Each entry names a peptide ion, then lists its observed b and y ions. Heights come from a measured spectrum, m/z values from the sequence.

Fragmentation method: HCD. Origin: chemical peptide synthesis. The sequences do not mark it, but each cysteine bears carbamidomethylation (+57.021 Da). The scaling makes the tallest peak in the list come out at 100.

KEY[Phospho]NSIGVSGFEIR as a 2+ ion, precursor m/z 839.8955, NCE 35
175.119 23 y(1)
258.145 7 b(2)
288.203 31 y(2)
417.246 5 y(3)
501.174 12 b(3)
564.314 2 y(4)
615.217 7 b(4)
621.336 12 y(5)
702.249 7 b(5)
708.367 44 y(6)
807.436 15 y(7)
815.333 6 b(6)
864.457 100 y(8)
872.355 2 b(7)
971.423 5 b(8)
977.541 34 y(9)
1058.455 1 b(9)
1064.573 33 y(10)
1178.616 19 y(11)
1421.646 16 y(12)
1550.689 6 y(13)

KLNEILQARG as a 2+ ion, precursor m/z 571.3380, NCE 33
232.140 2 y(2)
242.186 8 b(2)
303.178 6 y(3)
356.229 3 b(3)
431.236 14 y(4)
485.272 2 b(4)
533.822 2 b(9)(2+)
544.320 35 y(5)
598.356 4 b(5)
657.404 33 y(6)
711.440 3 b(6)
786.447 25 y(7)
900.490 100 y(8)
1013.574 58 y(9)

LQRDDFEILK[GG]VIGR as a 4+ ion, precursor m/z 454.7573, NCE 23
173.116 2 y(3)(2+)
175.119 3 y(1)
222.650 6 y(4)(2+)
232.140 51 y(2)
242.150 6 b(2)
257.143 7 b(4)(2+)
314.656 14 b(5)(2+)
343.719 30 y(5)(2+)
345.224 100 y(3)
388.190 8 b(6)(2+)
400.261 29 y(6)(2+)
444.293 86 y(4)
452.712 44 b(7)(2+)
456.803 22 y(7)(2+)
458.245 33 b(10)(3+)
491.268 18 b(11)(3+)
509.254 41 b(8)(2+)
521.324 6 y(8)(2+)
525.626 8 y(12)(3+)
528.963 3 b(12)(3+)
547.970 4 b(13)(3+)
565.796 18 b(9)(2+)
568.313 49 y(13)(3+)
594.859 5 y(9)(2+)
628.305 8 b(5)
686.431 19 y(5)
686.865 21 b(10)(2+)
736.399 9 b(11)(2+)
775.373 10 b(6)
799.515 4 y(6)
904.416 45 b(7)
1017.500 27 b(8)
1130.584 7 b(9)

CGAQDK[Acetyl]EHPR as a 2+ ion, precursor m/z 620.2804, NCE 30
175.119 9 y(1)
218.059 31 b(2)
272.172 100 y(2)
289.096 54 b(3)
409.231 39 y(3)
417.155 9 b(4)
511.754 21 y(8)(2+)
532.182 9 b(5)
538.273 24 y(4)
540.265 21 y(9)(2+)
708.379 35 y(5)
823.406 53 y(6)
831.330 6 b(7)
951.464 43 y(7)
968.389 39 b(8)
1022.501 15 y(8)